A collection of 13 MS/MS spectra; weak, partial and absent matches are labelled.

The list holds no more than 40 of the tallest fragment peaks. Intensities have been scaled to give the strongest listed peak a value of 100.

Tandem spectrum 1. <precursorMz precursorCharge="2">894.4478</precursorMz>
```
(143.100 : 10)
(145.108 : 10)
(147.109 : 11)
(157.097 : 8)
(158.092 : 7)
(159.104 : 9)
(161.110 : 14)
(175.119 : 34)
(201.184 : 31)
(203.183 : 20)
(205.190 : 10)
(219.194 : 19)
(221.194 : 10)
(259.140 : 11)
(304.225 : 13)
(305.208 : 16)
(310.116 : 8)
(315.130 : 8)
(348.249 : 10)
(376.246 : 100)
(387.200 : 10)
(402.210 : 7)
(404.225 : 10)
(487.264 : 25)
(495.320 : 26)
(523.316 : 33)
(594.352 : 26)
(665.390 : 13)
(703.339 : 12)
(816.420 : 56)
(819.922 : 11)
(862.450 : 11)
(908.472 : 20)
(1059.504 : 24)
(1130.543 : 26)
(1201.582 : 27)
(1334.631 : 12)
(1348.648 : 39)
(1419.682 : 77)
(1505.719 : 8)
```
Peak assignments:
175.12: y1 +R
404.23: y3 +QT
376.25: b1 +[iTRAQ8plex]-A
523.32: b2 +F
594.35: b3 +A
665.39: b4 +A
908.47: b7 +GAD
158.09: y1-NH3
259.14: y2-NH3
387.20: y3-NH3
487.26: y4-CH4SO
703.34: y6-CH4SO
816.42: y7-CH4SO
1059.50: y10-CH4SO
1130.54: y11-CH4SO
1201.58: y12-CH4SO
1348.65: y13-CH4SO
348.25: a1
495.32: a2
862.45: prec-CH4SO²⁺
315.13: int. AGAD
Best hit: [iTRAQ8plex]-AFAAGADISEM[Oxidation]QTR
ID confidence: confident, 99%
Protein: Probable enoyl-CoA hydratase, mitochondrial (PHATRDRAFT_55192, B7GE26)

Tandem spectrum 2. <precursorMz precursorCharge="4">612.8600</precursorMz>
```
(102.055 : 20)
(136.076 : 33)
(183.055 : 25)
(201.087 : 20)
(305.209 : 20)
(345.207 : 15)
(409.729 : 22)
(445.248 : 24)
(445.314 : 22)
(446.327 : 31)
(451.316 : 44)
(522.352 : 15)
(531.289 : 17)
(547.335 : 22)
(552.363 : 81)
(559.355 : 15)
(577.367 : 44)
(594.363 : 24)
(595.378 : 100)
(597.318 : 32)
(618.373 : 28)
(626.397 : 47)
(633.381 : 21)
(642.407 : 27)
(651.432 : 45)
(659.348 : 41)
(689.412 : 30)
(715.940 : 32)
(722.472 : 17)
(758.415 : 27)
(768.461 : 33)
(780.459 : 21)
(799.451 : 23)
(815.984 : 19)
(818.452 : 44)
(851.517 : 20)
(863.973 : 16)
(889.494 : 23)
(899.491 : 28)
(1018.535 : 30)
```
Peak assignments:
451.32: y1 +K[iTRAQ8plex]
552.36: y2 +T
651.43: y3 +V
722.47: y4 +A
851.52: y5 +E
642.41: y6²⁺ +K[iTRAQ8plex]
715.94: y7²⁺ +F
780.46: y8²⁺ +E
815.98: y9²⁺ +A
547.34: b2 +[iTRAQ8plex]-LE
618.37: b3 +A
689.41: b4 +A
818.45: b5 +E
889.49: b6 +A
1018.54: b7 +E
799.45: b9²⁺ +FK[iTRAQ8plex]
863.97: b10²⁺ +E
899.49: b11²⁺ +A
201.09: int. EA
633.38: int. K[iTRAQ8plex]EA
102.06: Imm-E
305.21: intact tag
Best hit: [iTRAQ8plex]-LEAAEAEFK[iTRAQ8plex]EAVTK[iTRAQ8plex]
ID confidence: confident, 99%
Protein: Thioredoxin domain-containing protein (PTTT1_LOCUS926, A0A8J9T430)

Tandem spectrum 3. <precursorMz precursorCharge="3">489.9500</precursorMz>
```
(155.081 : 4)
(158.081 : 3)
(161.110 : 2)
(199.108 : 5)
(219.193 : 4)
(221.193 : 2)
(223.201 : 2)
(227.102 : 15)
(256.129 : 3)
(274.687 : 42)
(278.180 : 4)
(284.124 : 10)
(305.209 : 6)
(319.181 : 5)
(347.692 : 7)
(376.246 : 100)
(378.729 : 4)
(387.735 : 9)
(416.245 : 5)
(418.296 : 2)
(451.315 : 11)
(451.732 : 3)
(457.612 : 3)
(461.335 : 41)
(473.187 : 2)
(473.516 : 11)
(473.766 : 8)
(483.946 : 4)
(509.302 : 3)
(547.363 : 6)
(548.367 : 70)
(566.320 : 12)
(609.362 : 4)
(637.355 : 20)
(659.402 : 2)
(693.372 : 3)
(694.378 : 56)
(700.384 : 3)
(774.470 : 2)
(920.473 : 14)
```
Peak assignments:
451.32: y1 +K[iTRAQ8plex]
548.37: y2 +P
274.69: y2²⁺
387.74: y4²⁺ +PE
416.25: y5²⁺ +G
509.30: b2 +[iTRAQ8plex]-GF
566.32: b3 +G
637.36: b4 +A
694.38: b5 +G
920.47: b7 +PE
659.40: y3-H2O
378.73: y4-H2O²⁺
609.36: a4
483.95: prec-H2O³⁺
155.08: int. GP
199.11: int. PE-CO
227.10: int. PE
284.12: int. GPE
305.21: intact tag
Best hit: [iTRAQ8plex]-GFGAGPEPK[iTRAQ8plex]
ID confidence: confident, 99%
Protein: Uncharacterized protein (PHATRDRAFT_41522, B7GEF9)

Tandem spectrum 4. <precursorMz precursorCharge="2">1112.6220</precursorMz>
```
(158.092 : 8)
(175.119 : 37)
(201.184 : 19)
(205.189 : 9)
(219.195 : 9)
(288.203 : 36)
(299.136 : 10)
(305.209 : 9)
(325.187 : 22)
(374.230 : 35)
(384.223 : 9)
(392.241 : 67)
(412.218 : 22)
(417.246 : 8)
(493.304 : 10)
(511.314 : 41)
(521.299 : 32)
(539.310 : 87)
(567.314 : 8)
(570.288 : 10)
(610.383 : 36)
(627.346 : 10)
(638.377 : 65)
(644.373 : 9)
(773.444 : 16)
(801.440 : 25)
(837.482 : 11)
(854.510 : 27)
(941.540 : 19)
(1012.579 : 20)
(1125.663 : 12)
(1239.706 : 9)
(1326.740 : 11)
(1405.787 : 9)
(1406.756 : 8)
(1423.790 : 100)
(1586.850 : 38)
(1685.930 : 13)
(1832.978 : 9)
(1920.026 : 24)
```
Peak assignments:
175.12: y1 +R
288.20: y2 +L
417.25: y3 +E
644.37: y5 +NI
854.51: y7 +PL
941.54: y8 +S
1012.58: y9 +A
1125.66: y10 +L
1239.71: y11 +N
1326.74: y12 +S
1423.79: y13 +P
1586.85: y14 +Y
1685.93: y15 +V
1832.98: y16 +F
392.24: b1 +[iTRAQ8plex]-S
539.31: b2 +F
638.38: b3 +V
801.44: b4 +Y
158.09: y1-NH3
627.35: y5-NH3
837.48: y7-NH3
1405.79: y13-H2O
1406.76: y13-NH3
521.30: b2-H2O
511.31: a2
610.38: a3
299.14: int. PSN
325.19: int. PLN
412.22: int. PSNL
567.31: int. PLNIE
570.29: int. PSNLAS
Best hit: [iTRAQ8plex]-SFVYPSNLASPLNIELR
ID confidence: confident, 99%
Protein: phosphoribosylformylglycinamidine synthase (PHATRDRAFT_17772, B7FQE5)

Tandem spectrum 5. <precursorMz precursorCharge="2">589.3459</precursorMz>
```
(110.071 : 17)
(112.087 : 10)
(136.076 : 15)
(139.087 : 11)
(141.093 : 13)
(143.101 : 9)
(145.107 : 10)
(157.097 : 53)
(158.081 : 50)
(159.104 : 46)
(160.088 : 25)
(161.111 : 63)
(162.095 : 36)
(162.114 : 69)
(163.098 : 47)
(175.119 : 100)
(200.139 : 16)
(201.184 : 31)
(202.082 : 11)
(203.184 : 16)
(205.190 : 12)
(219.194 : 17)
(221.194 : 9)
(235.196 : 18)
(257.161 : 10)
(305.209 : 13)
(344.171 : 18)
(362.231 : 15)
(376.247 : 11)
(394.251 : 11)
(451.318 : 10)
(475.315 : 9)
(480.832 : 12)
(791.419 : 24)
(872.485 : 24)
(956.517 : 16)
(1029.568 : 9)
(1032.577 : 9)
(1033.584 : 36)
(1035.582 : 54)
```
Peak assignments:
175.12: y1 +R
362.23: b1 +[iTRAQ8plex]-G
475.32: b2 +I
791.42: b5 +DSN
257.16: y2-NH3
112.09: Imm-R-NH3
Best hit: [iTRAQ8plex]-GIDSNIVR
ID confidence: confident, 98%
Protein: Uncharacterized protein (PTTT1_LOCUS12726, A0A8J9S1X8)

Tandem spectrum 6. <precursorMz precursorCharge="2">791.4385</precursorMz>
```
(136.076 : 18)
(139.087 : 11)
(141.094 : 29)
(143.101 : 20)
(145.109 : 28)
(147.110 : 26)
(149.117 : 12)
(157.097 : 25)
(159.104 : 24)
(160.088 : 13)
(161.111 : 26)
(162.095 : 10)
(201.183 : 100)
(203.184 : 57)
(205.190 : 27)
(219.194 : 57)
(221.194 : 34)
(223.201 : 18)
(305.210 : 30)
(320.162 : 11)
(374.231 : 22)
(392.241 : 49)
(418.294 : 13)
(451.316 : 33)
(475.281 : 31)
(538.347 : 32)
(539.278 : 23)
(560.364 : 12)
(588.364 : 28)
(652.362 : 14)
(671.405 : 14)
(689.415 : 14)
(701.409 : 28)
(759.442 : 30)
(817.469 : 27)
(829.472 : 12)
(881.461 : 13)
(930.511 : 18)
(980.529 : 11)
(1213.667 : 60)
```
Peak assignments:
451.32: y1 +K[iTRAQ8plex]
538.35: y2 +S
701.41: y3 +Y
829.47: y4 +Q
930.51: y5 +T
392.24: b1 +[iTRAQ8plex]-S
539.28: b2 +M[Oxidation]
652.36: b3 +L
881.46: b5 +TQ
475.28: b2-CH4SO
588.36: b3-CH4SO
817.47: b5-CH4SO
980.53: b6-CH4SO
759.44: prec-CH4SO²⁺
136.08: Imm-Y
305.21: intact tag
Best hit: [iTRAQ8plex]-SM[Oxidation]LTQYSK[iTRAQ8plex]
ID confidence: confident, 99%
Protein: Large ribosomal subunit protein uL10-like insertion domain-containing protein (PHATRDRAFT_30660, B7GBL1)

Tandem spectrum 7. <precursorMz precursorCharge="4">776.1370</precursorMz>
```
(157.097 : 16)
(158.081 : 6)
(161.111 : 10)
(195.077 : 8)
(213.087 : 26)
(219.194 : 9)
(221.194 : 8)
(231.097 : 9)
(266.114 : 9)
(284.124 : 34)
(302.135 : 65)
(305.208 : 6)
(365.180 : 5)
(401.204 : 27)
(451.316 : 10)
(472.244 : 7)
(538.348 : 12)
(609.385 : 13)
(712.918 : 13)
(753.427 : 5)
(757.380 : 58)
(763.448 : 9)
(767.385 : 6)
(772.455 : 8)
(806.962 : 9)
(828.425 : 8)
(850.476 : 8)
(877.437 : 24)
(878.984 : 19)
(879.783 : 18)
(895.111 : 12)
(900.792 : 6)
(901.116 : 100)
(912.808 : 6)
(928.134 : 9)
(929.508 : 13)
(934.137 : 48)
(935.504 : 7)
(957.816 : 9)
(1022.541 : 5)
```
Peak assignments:
451.32: y1 +K[iTRAQ8plex]
538.35: y2 +S
609.39: y3 +A
772.46: y4 +Y
935.50: y5 +Y
712.92: y7²⁺ +GK[iTRAQ8plex]
763.45: y8²⁺ +T
806.96: y9²⁺ +S
850.48: y10²⁺ +S
878.98: y11²⁺ +G
929.51: y12²⁺ +T
1022.54: y14²⁺ +DA
828.43: y18³⁺
877.44: y19³⁺ +M[Oxidation]
901.12: y20³⁺ +A
934.14: y21³⁺ +V
957.82: y22³⁺ +A
231.10: b2 +[Acetyl]-ST
302.14: b3 +A
401.20: b4 +V
472.24: b5 +A
213.09: b2-H2O
284.12: b3-H2O
Best hit: [Acetyl]-STAVAM[Oxidation]NTSHDATGSSTGK[iTRAQ8plex]YYASK[iTRAQ8plex]
ID confidence: confident, 99%
Protein: Uncharacterized protein (PTTT1_LOCUS20218, A0A8J9SKV2)

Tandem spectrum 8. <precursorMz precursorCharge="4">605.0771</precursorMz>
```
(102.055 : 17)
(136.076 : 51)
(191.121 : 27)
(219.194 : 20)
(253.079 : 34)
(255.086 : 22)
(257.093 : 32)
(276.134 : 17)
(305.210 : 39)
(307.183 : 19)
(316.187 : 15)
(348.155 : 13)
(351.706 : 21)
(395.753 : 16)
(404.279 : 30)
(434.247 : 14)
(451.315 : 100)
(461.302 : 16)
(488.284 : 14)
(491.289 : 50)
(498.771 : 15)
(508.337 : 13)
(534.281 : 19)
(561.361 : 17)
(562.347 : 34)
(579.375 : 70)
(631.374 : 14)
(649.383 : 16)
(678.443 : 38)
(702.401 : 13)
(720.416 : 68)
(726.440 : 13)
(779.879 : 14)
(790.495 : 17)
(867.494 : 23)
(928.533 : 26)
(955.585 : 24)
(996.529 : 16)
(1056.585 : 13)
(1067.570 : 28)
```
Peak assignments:
451.32: y1 +K[iTRAQ8plex]
579.38: y2 +Q
678.44: y3 +V
928.53: y5 +SY
1056.59: y6 +Q
404.28: b1 +[iTRAQ8plex]-V
461.30: b2 +G
562.35: b3 +T
649.38: b4 +S
720.42: b5 +A
867.49: b6 +F
996.53: b7 +E
1067.57: b8 +A
561.36: y2-H2O
631.37: b4-H2O
702.40: b5-H2O
276.13: int. FQ
348.16: int. AFE
102.06: Imm-E
136.08: Imm-Y
305.21: intact tag
Best hit: [iTRAQ8plex]-VGTSAFEAFFQSYVQK[iTRAQ8plex]
ID confidence: confident, 99%
Protein: Peptidase M1 leukotriene A4 hydrolase/aminopeptidase C-terminal domain-containing protein (PHATRDRAFT_13602, B7G2U0)

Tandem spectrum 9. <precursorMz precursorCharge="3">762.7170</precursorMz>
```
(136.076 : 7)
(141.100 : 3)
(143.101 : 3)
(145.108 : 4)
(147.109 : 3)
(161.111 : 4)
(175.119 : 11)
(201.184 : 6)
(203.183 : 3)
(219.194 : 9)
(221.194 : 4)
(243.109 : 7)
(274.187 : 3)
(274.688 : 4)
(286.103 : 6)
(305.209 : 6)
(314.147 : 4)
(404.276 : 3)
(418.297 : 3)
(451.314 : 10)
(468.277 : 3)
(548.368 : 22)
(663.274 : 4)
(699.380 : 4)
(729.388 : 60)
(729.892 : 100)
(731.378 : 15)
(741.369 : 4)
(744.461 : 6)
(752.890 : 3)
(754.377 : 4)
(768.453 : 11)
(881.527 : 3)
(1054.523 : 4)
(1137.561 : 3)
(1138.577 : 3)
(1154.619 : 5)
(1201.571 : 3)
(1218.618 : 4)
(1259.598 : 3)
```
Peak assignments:
451.31: y1 +K[iTRAQ8plex]
548.37: y2 +P
274.69: y2²⁺
768.45: y4 +GY
881.53: y5 +L
468.28: y6-NH3²⁺
286.10: b3-H2O
136.08: Imm-Y
305.21: intact tag
Best hit: [Acetyl]-SSSPASSTDVASTNALGYPK[iTRAQ8plex]
ID confidence: tentative, 60%

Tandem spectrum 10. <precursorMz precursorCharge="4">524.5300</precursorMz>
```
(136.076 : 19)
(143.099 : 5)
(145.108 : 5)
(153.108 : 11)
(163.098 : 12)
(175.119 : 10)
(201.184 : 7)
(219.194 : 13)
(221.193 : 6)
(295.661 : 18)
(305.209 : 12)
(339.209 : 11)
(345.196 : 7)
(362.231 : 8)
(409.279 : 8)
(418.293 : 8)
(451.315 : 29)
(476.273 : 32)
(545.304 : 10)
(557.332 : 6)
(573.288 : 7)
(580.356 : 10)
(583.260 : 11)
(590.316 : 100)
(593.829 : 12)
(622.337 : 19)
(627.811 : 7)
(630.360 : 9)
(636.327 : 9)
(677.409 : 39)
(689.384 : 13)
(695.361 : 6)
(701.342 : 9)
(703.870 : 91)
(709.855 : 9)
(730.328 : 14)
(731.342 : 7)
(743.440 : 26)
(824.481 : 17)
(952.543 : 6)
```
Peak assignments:
451.32: y1 +K[iTRAQ8plex]
580.36: y2 +E
677.41: y3 +P
339.21: y3²⁺
824.48: y4 +F
952.54: y5 +Q
545.30: y6²⁺ +H
593.83: y7²⁺ +P
622.34: y8²⁺ +G
703.87: y9²⁺ +Y
362.23: b1 +[iTRAQ8plex]-G
476.27: b2 +N
590.32: b3 +N
689.38: b4 +V
636.33: b9²⁺
709.86: b10²⁺ +F
695.36: y9-NH3²⁺
573.29: b3-NH3
627.81: b9-NH3²⁺
701.34: b10-NH3²⁺
136.08: Imm-Y
305.21: intact tag
Best hit: [iTRAQ8plex]-GNNVYGPHQFPEK[iTRAQ8plex]
ID confidence: confident, 99%
Protein: NAD(P)-binding domain-containing protein (PHATRDRAFT_47152, B7G2N7)

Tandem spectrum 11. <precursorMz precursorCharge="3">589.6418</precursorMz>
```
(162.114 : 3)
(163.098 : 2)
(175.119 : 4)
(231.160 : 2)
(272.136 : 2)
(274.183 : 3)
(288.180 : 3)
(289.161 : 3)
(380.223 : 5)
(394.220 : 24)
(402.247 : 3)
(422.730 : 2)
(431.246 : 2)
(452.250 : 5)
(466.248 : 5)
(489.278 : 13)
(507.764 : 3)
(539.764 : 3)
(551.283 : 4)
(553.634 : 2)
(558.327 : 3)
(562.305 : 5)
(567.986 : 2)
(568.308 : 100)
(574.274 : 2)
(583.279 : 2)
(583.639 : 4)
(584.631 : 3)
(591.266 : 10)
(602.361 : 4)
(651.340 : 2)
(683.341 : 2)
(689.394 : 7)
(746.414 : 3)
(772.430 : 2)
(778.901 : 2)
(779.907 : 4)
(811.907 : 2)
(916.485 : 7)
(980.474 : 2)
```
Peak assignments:
175.12: y1 +R
289.16: y3 +GG
402.25: y4 +I
489.28: y5 +S
602.36: y6 +I
689.39: y7 +S
980.47: y10 +GSM[Oxidation]
231.16: b1²⁺ +[iTRAQ8plex]-R
288.18: b2²⁺ +N
394.22: b4²⁺ +PD
422.73: b5²⁺ +G
466.25: b6²⁺ +S
539.76: b7²⁺ +M[Oxidation]
583.28: b8²⁺ +S
683.34: b10²⁺ +IS
272.14: y3-NH3
772.43: y8-CH4SO
916.49: y10-CH4SO
558.33: b2-NH3
574.27: b8-H2O²⁺
568.31: prec-CH4SO³⁺
583.64: prec-H2O³⁺
Best hit: [iTRAQ8plex]-RNPDGSM[Oxidation]SISIGGR
ID confidence: confident, 99%
Protein: Uncharacterized protein (PHATRDRAFT_49212, B7G9U8)

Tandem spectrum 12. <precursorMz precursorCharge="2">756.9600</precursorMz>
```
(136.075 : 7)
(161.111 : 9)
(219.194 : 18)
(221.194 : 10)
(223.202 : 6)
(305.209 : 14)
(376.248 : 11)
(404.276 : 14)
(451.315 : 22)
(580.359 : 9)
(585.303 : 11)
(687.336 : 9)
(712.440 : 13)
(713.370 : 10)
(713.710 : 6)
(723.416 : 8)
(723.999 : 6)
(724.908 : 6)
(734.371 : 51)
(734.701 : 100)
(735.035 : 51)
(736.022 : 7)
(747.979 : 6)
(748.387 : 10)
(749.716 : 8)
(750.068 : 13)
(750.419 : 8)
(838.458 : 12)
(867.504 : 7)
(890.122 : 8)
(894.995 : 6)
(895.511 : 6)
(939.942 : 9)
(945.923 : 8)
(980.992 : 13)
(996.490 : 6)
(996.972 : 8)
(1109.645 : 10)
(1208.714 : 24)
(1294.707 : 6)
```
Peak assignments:
451.32: y1 +K[iTRAQ8plex]
580.36: y2 +E
867.50: y5 +STV
1109.65: y7 +EL
404.28: b1 +[iTRAQ8plex]-V
305.21: intact tag
Best hit: [iTRAQ8plex]-VELSTVEK[iTRAQ8plex]
ID confidence: fairly confident, 90%
Protein: Chaperone protein dnaK (dnaK, A0T0H7)

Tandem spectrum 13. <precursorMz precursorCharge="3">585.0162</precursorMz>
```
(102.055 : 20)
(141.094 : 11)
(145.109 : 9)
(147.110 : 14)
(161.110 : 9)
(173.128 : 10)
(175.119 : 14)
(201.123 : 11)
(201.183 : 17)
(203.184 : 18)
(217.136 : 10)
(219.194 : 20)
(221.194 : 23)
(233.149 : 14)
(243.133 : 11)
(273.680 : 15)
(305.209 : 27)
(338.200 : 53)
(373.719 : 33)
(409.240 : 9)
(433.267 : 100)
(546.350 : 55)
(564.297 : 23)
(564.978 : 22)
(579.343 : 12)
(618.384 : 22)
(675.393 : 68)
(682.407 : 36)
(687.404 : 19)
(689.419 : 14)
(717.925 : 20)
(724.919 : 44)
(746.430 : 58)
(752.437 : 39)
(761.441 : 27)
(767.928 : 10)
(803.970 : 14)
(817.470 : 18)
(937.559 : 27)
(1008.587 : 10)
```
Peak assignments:
175.12: y1 +R
579.34: prec-NH3³⁺
102.06: Imm-E
Best hit: [iTRAQ8plex]-NK[iTRAQ8plex]EELVSVAR
ID confidence: tentative, 60%

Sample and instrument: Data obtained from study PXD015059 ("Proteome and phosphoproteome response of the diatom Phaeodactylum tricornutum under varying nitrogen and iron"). Sample species: Phaeodactylum tricornutum. The digesting enzyme was trypsin. Spectra from LTQ Orbitrap Velos.